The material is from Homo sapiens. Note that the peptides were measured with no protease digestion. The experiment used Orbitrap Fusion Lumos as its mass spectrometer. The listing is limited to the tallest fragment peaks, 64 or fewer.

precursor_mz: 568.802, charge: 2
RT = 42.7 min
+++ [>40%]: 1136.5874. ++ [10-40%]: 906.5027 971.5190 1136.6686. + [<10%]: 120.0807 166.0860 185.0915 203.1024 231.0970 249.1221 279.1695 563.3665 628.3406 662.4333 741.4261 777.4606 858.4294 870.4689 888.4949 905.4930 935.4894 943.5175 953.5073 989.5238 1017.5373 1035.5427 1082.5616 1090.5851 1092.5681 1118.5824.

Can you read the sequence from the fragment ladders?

Taking the precursor at m/z 568.802 with its charge of 2+, we get a neutral mass of 1135.589 Da.

y ions: C-terminus first, starting mass water plus a proton (19.018):
y1 166.0860: +147.0682 = F
y2 279.1695: +113.0835 = L/I
y4 563.3665: +284.1970 = a mass that would fit K + R
y5 662.4333: +99.0668 = V
y6 777.4606: +115.0273 = D
y7 906.5027: +129.0421 = E
y8 1035.5427: +129.0400 = E
Interval from the last y ion to the full peptide (MH+): 101.05 = T

b fragments, read from the N-terminus, starting with one proton (1.007):
b2 231.0970: +230.0897 = a mass that would fit E + T, or M + V
b 858.4294: +627.3324 = unidentified residues
b 971.5190: +113.0896 = L/I
Delta mass, final b ion to full peptide (MH+ minus water): 147.07 = F

Putting the steps together: TEEDV[284.1970]LF. This is not a full sequence. L stands for leucine or isoleucine, which have the same mass.

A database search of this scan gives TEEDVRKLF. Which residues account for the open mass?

- RK: calculated 284.196, observed 284.1970
The whole peptide comes to 1135.587 Da, against 1135.589 measured.

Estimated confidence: 99%
Interpreted peaks: 120.0807 immonium F, 166.0860 y1+, 203.1024 a2+, 231.0970 b2+, 279.1695 y2+, 563.3665 y4+, 662.4333 y5+, 777.4606 y6+, 858.4294 b7+, 888.4949 y7-H2O+, 906.5027 y7+, 943.5175 a8+, 953.5073 b8-H2O+, 971.5190 b8+, 1017.5373 y8-H2O+, 1035.5427 y8+, 1136.5874 p+